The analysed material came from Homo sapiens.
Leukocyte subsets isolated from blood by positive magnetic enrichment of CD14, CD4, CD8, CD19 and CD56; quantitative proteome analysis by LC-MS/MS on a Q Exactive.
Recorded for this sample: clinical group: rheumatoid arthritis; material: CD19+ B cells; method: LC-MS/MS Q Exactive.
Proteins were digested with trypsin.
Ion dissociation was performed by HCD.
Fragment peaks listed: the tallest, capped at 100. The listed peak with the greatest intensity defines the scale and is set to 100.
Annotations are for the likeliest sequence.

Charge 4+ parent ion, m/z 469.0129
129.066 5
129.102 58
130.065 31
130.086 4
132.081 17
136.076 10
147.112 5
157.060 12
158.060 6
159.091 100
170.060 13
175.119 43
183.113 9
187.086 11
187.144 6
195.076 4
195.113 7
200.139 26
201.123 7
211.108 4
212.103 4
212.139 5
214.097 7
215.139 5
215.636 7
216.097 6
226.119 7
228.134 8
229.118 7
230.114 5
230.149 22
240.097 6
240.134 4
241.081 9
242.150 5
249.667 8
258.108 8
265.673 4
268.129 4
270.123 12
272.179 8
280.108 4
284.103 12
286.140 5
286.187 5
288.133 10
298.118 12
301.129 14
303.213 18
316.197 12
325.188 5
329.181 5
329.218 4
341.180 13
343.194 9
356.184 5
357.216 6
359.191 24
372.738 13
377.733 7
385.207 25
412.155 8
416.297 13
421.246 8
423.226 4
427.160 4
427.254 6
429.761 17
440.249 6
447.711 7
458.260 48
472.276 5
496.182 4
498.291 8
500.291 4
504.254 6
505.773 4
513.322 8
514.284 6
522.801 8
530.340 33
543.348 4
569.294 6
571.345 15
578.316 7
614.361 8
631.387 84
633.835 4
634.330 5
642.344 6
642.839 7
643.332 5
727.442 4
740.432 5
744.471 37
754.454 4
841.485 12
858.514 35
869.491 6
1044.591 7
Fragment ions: 175.119 [y1 +R], 303.213 [y2 +K], 416.297 [y3 +I], 530.340 [y4 +N], 265.673 [y4²⁺], 631.387 [y5 +T], 316.197 [y5²⁺], 744.471 [y6 +L], 372.738 [y6²⁺], 858.514 [y7 +N], 429.761 [y7²⁺], 1044.591 [y8 +W], 522.801 [y8²⁺], 230.149 [b2 +TK], 359.191 [b3 +E], 458.260 [b4 +V], 571.345 [b5 +I], 286.187 [y2-NH3], 200.139 [y3-NH3²⁺], 614.361 [y5-NH3], 727.442 [y6-NH3], 841.485 [y7-NH3], 421.246 [y7-NH3²⁺], 514.284 [y8-NH3²⁺], 578.316 [y9-H2O²⁺], 642.344 [y10-H2O²⁺], 642.839 [y10-NH3²⁺], 212.139 [b2-H2O], 341.180 [b3-H2O], 440.249 [b4-H2O], 543.348 [a5], 187.144 [LT-CO internal], 201.123 [EV-CO internal], 211.108 [EV-H2O internal], 215.139 [LT internal], 216.097 [TN internal], 228.134 [NL internal], 229.118 [EV internal], 230.114 [QE-CO internal], 240.097 [QE-H2O internal], 242.150 [IQ internal], 258.108 [QE internal], 301.129 [WN internal], 329.181 [NLT internal], 357.216 [KEV internal], 159.091 [Imm-W]
First choice: TKEVIQEWNLTNIKR isolated at M+1 (confidence 90%)
Modifications: none
Backbone bonds with an ion: 12 of 14
Organism: Homo sapiens
Measured neutral mass: 1872.022 Da (M+1 peak)